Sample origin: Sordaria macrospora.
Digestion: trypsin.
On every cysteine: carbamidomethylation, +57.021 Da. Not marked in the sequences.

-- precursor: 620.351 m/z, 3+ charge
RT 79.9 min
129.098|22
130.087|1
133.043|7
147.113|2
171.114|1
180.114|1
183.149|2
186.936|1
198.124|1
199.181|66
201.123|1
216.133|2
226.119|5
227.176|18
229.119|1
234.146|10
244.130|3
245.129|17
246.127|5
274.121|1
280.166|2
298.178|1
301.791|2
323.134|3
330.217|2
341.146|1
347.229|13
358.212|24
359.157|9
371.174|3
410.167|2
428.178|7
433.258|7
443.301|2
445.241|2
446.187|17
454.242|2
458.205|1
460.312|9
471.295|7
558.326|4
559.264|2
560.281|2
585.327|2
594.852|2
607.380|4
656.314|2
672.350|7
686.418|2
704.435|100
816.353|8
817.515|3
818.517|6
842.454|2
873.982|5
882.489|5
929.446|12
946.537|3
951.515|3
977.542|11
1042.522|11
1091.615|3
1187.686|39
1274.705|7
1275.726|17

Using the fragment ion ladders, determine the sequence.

The precursor, m/z 620.351 with charge state 3+, has neutral mass 1858.031 Da.

y series, C-terminal residue first, counted from water plus a proton (19.018):
y1 147.113: +128.095 = K
y2 234.146: +87.033 = S
y3 347.229: +113.083 = L/I
y4 460.312: +113.083 = L/I
y5 607.380: +147.068 = F
y6 704.435: +97.055 = P
y7 817.515: +113.080 = L/I
y8 977.542: +160.027 = C(+57.02)
y10 1187.686: +210.144 = a gap (could be L/I + P, in either order)
y11 1274.705: +87.019 = S
Gap between the last y ion and the whole peptide (MH+): 584.33 = a gap that this step does not resolve

b-ion series, N-terminus onward, starting at 1.007 (a proton):
b2 227.176: +226.169 = possibly L/I + L/I
b? 585.327: +358.151 = a gap that this step does not resolve
b? 672.350: +87.023 = S
b? 882.489: +210.139 = a gap (could be L/I + P, in either order)
b? 1042.522: +160.033 = C(+57.02)

Putting the steps together: [226.169][358.151]S[210.139]CLPFLLSK. This is not a full sequence. L is written for L/I.

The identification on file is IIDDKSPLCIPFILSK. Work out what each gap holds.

The gap of 226.169 is II, calculated 226.168.
The gap of 358.151 is DDK, calculated 358.149.
The gap of 210.139 is PL, calculated 210.137.
Calculated mass 1858.027 Da; observed 1858.031 Da.

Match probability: 0.99
Marked peaks: {"y1-NH3": 130.087, "C(cam) immonium": 133.043, "y1": 147.113, "a2": 199.181, "internal LS": 201.123, "y2-H2O": 216.133, "b2": 227.176, "internal ID": 229.119, "y2": 234.146, "internal DK": 244.130, "internal PF": 245.129, "internal LC-CO": 246.127, "internal LC": 274.121, "internal SPL-H2O": 280.166, "internal SPL": 298.178, "y3": 347.229, "internal IPF": 358.212, "internal DDK": 359.157, "internal PLC": 371.174, "internal DDKS": 446.187, "internal SPLC": 458.205, "y4": 460.312, "internal IPFI": 471.295, "internal PFILS": 558.326, "b5": 585.327, "y5": 607.380, "b6": 672.350, "y6-H2O": 686.418, "y6": 704.435, "y7": 817.515, "b8": 882.489, "y8": 977.542, "b9": 1042.522, "y10": 1187.686, "y11": 1274.705}